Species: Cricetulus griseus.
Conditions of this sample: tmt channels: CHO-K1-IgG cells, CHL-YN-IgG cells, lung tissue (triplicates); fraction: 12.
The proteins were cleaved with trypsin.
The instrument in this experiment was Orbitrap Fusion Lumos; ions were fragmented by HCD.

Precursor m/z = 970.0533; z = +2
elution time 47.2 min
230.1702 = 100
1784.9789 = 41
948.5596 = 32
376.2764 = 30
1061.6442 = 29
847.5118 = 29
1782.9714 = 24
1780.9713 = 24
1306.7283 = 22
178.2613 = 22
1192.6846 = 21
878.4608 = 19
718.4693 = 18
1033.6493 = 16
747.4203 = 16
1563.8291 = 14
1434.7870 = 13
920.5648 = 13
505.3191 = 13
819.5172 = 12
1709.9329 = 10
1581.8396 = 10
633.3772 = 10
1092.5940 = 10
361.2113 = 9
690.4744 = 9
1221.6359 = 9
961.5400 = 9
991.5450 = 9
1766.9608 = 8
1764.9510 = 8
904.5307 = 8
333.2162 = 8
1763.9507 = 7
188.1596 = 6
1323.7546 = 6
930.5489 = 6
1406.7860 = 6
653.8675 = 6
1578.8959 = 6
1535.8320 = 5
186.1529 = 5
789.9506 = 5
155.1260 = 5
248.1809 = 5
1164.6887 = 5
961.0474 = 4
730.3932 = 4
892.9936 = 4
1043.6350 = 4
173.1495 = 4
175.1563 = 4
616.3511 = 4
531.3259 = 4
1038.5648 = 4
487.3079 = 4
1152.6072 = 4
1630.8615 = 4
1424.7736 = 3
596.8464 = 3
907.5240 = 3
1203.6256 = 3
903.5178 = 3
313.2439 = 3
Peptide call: (+229.16)-MK(+229.16)ETIMNQEK(+229.16) (confidence 0.99)
Formula: C75[13C]12H150N17[15N]3O24S2 | Precursor error: +1.7 ppm | Cleavages seen: 9 of 9 | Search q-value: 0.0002 | Neutral mass: 1938.092 Da | Order not fixed by the main ion series: none
Assigned peaks: 230.1702 (whole tag), 333.2162 (a1), 361.2113 (b1), 376.2764 (y1), 487.3079 (y2-H2O), 505.3191 (y2), 531.3259 (b5²⁺), 596.8464 (b6²⁺), 616.3511 (y3-NH3), 633.3772 (y3), 653.8675 (b7²⁺), 690.4744 (a2), 718.4693 (b2), 730.3932 (y4-NH3), 747.4203 (y4), 789.9506 (y9²⁺), 819.5172 (a3), 847.5118 (b3), 878.4608 (y5), 920.5648 (a4), 930.5489 (b4-H2O), 948.5596 (b4), 961.0474 (prec-H2O²⁺), 961.5400 (prec-NH3²⁺), 991.5450 (y6), 1033.6493 (a5), 1043.6350 (b5-H2O), 1061.6442 (b5), 1092.5940 (y7), 1164.6887 (a6), 1192.6846 (b6), 1203.6256 (y8-H2O), 1221.6359 (y8), 1306.7283 (b7), 1406.7860 (a8), 1434.7870 (b8), 1535.8320 (a9), 1563.8291 (b9), 1578.8959 (y9)